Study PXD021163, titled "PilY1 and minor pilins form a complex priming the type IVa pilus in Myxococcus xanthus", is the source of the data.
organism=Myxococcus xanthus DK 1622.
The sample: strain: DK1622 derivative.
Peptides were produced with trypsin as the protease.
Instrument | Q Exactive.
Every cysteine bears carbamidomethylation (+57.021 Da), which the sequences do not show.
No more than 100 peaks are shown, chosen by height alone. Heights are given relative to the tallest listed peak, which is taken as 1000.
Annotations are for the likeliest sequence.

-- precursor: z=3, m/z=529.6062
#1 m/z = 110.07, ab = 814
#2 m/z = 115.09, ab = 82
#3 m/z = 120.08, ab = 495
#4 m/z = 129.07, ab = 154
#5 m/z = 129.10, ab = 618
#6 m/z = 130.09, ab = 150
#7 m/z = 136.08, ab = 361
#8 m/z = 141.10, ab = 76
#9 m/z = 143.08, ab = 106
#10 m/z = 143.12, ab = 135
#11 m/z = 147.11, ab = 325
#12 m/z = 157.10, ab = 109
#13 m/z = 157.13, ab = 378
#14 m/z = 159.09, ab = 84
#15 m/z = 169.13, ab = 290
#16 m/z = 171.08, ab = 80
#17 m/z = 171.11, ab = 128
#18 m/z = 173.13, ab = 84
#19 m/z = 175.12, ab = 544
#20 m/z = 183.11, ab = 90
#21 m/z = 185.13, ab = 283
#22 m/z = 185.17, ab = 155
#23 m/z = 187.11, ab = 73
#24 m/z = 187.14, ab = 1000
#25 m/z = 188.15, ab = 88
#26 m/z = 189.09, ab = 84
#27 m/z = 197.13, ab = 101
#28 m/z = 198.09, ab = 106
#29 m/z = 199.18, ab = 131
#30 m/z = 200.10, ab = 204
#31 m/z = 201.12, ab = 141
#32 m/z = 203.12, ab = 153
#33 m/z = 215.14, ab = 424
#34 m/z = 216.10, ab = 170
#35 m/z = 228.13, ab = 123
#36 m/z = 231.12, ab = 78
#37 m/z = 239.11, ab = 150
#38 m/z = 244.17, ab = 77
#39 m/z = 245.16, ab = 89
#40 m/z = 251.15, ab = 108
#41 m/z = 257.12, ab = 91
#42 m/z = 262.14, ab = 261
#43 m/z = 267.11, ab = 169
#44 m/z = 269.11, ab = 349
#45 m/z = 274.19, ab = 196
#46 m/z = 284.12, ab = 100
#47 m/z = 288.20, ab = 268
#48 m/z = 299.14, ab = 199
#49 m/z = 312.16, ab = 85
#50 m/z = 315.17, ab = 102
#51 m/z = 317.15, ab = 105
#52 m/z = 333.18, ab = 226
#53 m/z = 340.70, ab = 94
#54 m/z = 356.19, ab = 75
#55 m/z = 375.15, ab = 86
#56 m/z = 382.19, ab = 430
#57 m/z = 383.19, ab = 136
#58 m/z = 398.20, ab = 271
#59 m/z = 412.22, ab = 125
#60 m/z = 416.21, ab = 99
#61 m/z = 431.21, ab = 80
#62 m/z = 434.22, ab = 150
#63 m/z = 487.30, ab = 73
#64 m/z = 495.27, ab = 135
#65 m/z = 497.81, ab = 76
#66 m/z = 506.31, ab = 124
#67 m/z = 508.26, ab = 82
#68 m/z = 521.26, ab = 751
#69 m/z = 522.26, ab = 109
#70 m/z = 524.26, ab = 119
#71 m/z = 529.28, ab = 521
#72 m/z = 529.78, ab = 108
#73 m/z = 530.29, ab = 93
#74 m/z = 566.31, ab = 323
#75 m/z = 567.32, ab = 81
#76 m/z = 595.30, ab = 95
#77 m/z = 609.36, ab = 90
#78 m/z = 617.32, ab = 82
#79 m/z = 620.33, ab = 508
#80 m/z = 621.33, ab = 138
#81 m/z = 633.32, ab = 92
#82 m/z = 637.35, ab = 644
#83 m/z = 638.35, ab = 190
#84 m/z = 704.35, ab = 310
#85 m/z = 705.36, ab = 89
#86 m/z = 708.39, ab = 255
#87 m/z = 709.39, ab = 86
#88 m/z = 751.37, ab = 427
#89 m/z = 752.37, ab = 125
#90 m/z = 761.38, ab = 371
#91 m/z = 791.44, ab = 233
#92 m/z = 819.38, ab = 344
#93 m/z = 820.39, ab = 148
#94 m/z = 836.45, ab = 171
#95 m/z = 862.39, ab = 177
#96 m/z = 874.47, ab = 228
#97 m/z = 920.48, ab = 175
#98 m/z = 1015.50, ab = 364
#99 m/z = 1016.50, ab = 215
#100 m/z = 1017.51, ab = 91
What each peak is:
110.07: imm H
129.10: y1-18
130.09: y1-17
147.11: y1
262.14: y2
269.11: b2
315.17: y3-18
333.18: y3
375.15: internal STAD
382.19: b3
383.19: b3 isotope
416.21: y4-18
431.21: y8-18^2
434.22: y4
495.27: b4
521.26: y5
522.26: y5 isotope
566.31: b5
567.32: b5 isotope
609.36: a6
620.33: y6
621.33: y6 isotope
637.35: b6
638.35: b6 isotope
708.39: b7
709.39: b7 isotope
751.37: y7
752.37: y7 isotope
836.45: b8
862.39: y8-17
Possible peptides: {"MHLIAAAQMVSTADK": "99%"}
Formula: C67H115N19O21S2 | Theoretical neutral mass: 1585.7956 Da | Matched intensity: 39% | Bonds covered: 13 of 14 | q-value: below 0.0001 | Source protein: Hydrolase, carbon-nitrogen family (MXAN_2064, Q1DAN0) | Position in protein: 1-15 | Neutral mass: 1585.797 Da